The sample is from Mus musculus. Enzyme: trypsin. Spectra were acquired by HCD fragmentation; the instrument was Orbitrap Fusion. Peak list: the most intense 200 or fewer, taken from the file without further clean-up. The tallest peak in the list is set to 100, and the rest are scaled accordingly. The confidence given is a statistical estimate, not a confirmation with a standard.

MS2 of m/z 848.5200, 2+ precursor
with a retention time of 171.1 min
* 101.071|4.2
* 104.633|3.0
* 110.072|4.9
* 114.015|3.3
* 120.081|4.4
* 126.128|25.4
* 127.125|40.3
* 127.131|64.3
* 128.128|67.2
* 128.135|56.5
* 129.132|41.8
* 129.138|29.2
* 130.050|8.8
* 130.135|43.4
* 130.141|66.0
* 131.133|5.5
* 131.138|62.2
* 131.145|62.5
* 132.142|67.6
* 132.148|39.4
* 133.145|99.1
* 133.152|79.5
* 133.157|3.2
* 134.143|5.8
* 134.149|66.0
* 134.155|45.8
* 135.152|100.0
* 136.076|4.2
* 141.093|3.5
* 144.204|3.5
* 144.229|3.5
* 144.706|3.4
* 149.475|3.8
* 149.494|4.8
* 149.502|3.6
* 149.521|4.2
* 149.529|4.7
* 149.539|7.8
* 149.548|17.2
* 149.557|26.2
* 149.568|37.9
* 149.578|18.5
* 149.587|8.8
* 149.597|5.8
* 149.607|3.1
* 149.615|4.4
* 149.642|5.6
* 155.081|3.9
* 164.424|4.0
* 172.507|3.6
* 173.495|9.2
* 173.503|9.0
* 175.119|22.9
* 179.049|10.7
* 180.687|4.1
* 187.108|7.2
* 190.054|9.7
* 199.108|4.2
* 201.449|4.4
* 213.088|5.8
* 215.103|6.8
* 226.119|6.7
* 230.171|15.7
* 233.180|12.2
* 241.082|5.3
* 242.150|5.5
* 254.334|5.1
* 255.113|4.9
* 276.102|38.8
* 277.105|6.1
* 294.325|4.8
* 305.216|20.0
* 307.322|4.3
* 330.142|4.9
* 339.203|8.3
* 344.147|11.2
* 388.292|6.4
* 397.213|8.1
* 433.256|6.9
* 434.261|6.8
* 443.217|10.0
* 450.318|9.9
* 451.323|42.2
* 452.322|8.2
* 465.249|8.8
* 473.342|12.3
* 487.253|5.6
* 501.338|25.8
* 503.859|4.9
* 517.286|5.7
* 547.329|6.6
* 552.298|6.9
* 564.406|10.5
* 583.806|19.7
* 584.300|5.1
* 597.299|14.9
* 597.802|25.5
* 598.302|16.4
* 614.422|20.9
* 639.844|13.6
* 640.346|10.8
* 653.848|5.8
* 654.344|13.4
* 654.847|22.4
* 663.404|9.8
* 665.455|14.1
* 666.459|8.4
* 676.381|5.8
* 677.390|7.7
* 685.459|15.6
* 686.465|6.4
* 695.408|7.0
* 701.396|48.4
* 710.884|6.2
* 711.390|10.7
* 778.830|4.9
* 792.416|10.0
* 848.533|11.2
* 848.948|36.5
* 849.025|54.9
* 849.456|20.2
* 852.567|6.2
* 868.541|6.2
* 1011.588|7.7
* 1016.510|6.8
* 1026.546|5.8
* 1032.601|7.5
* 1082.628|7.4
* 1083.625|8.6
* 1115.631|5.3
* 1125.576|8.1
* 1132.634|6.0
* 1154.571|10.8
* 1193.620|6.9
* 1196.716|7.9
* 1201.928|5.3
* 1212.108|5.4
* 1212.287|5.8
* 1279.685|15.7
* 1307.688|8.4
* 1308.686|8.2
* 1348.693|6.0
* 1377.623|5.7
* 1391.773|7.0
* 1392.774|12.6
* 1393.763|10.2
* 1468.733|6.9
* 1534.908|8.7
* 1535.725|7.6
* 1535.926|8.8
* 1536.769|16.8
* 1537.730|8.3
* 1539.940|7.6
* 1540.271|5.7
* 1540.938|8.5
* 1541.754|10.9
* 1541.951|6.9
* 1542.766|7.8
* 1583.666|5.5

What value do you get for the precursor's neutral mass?
Result 1695.025 Da; calc: (m/z − 1.00728) × 2.

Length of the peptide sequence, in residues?
Peptide length = 10 residues.

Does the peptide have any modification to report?
Yes. On the peptide: a TMTpro tag on the N-terminus, carbamidomethylation on C5 and a TMTpro tag on K10.

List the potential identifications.
(+304.21)-PVIAC(+57.02)SVTIK(+304.21)
ID confidence: secure, 99%
Lower-ranked matches: -

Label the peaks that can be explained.
135.152 reporter ion
133.145 reporter ion
133.152 reporter ion
132.142 reporter ion
128.128 reporter ion
130.141 reporter ion
134.149 reporter ion
127.131 reporter ion
131.145 reporter ion
131.138 reporter ion
128.135 reporter ion
134.155 reporter ion
130.135 reporter ion
451.323 y1
129.132 reporter ion
127.125 reporter ion
132.148 reporter ion
129.138 reporter ion
501.338 b2
126.128 reporter ion
614.422 b3
305.216 cleaved tag
685.459 b4
665.455 y3
473.342 a2
564.406 y2
1083.625 y7 isotope
666.459 y3 isotope
452.322 y1 isotope
1011.588 y6
1082.628 y7
686.465 b4 isotope
1132.634 b8
134.143 reporter ion
131.133 reporter ion
133.157 reporter ion

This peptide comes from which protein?
NHP2-like protein 1 (Snu13, Q9D0T1), residues 98 to 107.